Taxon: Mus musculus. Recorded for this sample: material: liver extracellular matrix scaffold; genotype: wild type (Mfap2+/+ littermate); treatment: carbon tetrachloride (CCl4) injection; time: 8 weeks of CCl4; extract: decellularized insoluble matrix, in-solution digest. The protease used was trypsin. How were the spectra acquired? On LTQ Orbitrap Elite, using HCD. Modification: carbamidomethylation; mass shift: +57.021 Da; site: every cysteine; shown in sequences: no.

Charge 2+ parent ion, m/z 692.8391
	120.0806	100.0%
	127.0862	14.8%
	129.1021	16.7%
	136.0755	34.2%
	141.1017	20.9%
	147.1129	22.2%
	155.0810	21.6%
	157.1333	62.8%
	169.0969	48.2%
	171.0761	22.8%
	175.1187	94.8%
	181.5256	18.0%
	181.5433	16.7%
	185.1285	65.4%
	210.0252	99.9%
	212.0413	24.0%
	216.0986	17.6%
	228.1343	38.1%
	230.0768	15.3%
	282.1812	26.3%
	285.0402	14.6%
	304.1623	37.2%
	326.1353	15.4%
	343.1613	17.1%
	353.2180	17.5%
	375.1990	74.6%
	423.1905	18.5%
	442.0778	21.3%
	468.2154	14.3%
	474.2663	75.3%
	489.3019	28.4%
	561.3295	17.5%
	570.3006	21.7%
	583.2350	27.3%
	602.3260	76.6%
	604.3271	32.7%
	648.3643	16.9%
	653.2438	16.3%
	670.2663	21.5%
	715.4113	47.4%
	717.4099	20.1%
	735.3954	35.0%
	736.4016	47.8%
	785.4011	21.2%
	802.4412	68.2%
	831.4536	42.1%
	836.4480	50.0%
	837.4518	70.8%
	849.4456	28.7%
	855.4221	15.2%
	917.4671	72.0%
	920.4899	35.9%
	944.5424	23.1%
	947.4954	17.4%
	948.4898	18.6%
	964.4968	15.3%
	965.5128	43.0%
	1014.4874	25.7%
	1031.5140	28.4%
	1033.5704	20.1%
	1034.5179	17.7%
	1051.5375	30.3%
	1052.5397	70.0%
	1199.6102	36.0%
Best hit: (pyro)-QELNDSLQVAER
Assignment confidence: 0.99
Molecular formula: C57H93N17O23; Explained intensity: 30%; Backbone bonds with an ion: 9 of 11; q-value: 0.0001; Order taken from the database: Q1-L3
Identified fragments: y1 = 175.1187; y2 = 304.1623; LND internal = 343.1613; y3 = 375.1990; y4 = 474.2663; b5 = 583.2350; y5 = 602.3260; b6-NH3 = 653.2438; b6 = 670.2663; y6 = 715.4113; y7 = 802.4412; y8 = 917.4671; y9-NH3 = 1014.4874; y9 = 1031.5140
Another precursor seems to contribute: LAPALATGNTVVMK (2+), giving y1 = 147.1129; b2 = 185.1285; b3 = 282.1812; b4 = 353.2180; y8 = 849.4456; y9 = 920.4899; y10 = 1033.5704